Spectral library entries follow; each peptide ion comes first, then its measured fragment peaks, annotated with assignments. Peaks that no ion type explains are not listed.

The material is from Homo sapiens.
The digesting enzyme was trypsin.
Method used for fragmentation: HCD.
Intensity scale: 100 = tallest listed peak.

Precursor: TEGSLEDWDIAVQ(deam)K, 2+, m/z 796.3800
m/z 129.102, intensità 12 = y1-H2O
m/z 147.113, intensità 23 = y1
m/z 203.103, intensità 90 = a2
m/z 213.088, intensità 7 = b2-H2O
m/z 231.097, intensità 100 = b2
m/z 258.145, intensità 34 = y2-H2O
m/z 276.154, intensità 54 = y2
m/z 288.119, intensità 30 = b3
m/z 357.141, intensità 12 = b4-H2O
m/z 375.152, intensità 28 = b4
m/z 375.224, intensità 36 = y3
m/z 446.261, intensità 76 = y4
m/z 470.221, intensità 39 = b5-H2O
m/z 488.236, intensità 7 = b5
m/z 559.346, intensità 27 = y5
m/z 599.267, intensità 30 = b6-H2O
m/z 674.372, intensità 36 = y6
m/z 860.448, intensità 44 = y7
m/z 975.477, intensità 79 = y8
m/z 1104.516, intensità 93 = y9
m/z 1217.601, intensità 43 = y10
m/z 1361.655, intensità 66 = y12
Match probability: 99%

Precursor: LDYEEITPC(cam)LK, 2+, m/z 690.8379
m/z 201.123, intensità 28 = a2
m/z 229.118, intensità 9 = b2
m/z 372.176, intensità 45 = EEI internal
m/z 422.155, intensità 9 = YEE internal
m/z 517.278, intensità 100 = y4
m/z 521.224, intensità 8 = b4
m/z 618.328, intensità 56 = y5
m/z 731.412, intensità 32 = y6
m/z 860.457, intensità 51 = y7
m/z 989.498, intensità 34 = y8
Match probability: 99%